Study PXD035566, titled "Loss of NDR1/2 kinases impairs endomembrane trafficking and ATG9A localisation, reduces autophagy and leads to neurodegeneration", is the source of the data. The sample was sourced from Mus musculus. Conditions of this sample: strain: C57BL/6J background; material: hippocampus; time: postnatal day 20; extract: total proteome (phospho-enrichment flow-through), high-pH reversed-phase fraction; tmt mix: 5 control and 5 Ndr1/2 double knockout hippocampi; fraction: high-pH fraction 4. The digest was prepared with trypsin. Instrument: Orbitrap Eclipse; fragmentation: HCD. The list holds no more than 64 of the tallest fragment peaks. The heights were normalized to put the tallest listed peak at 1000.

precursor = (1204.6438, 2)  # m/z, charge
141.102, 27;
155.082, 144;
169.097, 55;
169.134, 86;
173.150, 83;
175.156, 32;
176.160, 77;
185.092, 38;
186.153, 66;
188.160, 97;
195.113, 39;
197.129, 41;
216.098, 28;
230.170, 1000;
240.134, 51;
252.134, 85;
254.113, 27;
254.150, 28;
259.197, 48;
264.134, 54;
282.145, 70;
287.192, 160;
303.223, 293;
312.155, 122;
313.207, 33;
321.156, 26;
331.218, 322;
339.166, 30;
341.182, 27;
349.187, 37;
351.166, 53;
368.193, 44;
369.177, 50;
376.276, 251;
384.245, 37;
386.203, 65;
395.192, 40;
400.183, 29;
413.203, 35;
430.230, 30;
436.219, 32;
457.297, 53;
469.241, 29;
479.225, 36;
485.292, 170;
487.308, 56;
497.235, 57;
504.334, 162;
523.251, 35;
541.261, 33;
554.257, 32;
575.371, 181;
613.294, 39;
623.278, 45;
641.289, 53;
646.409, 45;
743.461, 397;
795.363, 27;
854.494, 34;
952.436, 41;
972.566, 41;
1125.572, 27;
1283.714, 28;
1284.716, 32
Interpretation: [TMT6plex]-TPGPPSSQGSPVDTQPAAQK[TMT6plex] (prob. 90%)
Formula: C98[13C]8H172N26[15N]2O35
Calculated mass: 2407.2749 Da
Intensity explained: 71%
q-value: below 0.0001
Labelled peaks:
141.102, 27 (?);
155.082, 144 (?);
169.097, 55 (?);
169.134, 86 (?);
173.150, 83 (?);
175.156, 32 (?);
176.160, 77 (?);
185.092, 38 (?);
186.153, 66 (?);
188.160, 97 (?);
195.113, 39 (?);
197.129, 41 (?);
216.098, 28 (?);
230.170, 1000 (tag ion);
240.134, 51 (internal PAA);
252.134, 85 (internal PGP);
254.113, 27 (?);
254.150, 28 (?);
259.197, 48 (?);
264.134, 54 (internal PPS-H2O);
282.145, 70 (internal PPS);
287.192, 160 (?);
303.223, 293 (a1+);
312.155, 122 (internal PVD);
313.207, 33 (?);
321.156, 26 (?);
331.218, 322 (b1+);
339.166, 30 (internal GPPS);
341.182, 27 (internal GSPV);
349.187, 37 (internal PGPP);
351.166, 53 (?);
368.193, 44 (internal QPAA);
369.177, 50 (internal PPSS);
376.276, 251 (y1+);
384.245, 37 (?);
386.203, 65 (?);
395.192, 40 (?);
400.183, 29 (internal PSSQ);
413.203, 35 (internal PVDT);
430.230, 30 (?);
436.219, 32 (internal PGPPS);
457.297, 53 (a3+);
469.241, 29 (?);
479.225, 36 (?);
485.292, 170 (b3+);
487.308, 56 (y2-NH3+);
497.235, 57 (internal PPSSQ);
504.334, 162 (y2+);
523.251, 35 (internal PGPPSS);
541.261, 33 (internal PVDTQ);
554.257, 32 (internal PPSSQG);
575.371, 181 (y3+);
613.294, 39 (?);
623.278, 45 (?);
641.289, 53 (?);
646.409, 45 (y4+);
743.461, 397 (y5+);
795.363, 27 (?);
854.494, 34 (y6-NH3+);
952.436, 41 (?);
972.566, 41 (y7+);
1125.572, 27 (b10+);
1283.714, 28 (y10+);
1284.716, 32 (y10+ isotope)